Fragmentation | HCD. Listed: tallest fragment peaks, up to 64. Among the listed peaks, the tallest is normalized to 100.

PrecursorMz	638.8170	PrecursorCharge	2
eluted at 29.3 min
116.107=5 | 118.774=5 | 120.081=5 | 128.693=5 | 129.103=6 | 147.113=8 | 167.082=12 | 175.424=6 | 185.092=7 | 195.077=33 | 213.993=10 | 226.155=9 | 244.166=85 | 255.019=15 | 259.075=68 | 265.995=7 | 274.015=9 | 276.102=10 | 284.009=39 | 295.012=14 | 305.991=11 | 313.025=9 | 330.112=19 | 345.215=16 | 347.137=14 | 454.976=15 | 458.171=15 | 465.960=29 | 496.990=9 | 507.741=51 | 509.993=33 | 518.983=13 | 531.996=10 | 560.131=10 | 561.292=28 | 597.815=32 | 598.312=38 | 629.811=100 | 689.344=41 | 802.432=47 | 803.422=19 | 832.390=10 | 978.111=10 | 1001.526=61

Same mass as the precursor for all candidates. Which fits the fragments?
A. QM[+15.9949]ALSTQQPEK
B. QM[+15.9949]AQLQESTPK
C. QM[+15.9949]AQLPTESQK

B - QM[+15.9949]AQLQESTPK. Match counts for b and y ions: 4 for A, 9 for B and 6 for C.

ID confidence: confident
Fragment annotation:
129.103  y1-H2O
147.113  y1
226.155  y2-H2O
244.166  y2
259.075  b2-NH3
276.102  b2
330.112  b3-NH3
345.215  y3
347.137  b3
458.171  b4-NH3
561.292  y5
629.811  precursor-H2O^2+
689.344  y6
802.432  y7
1001.526  y9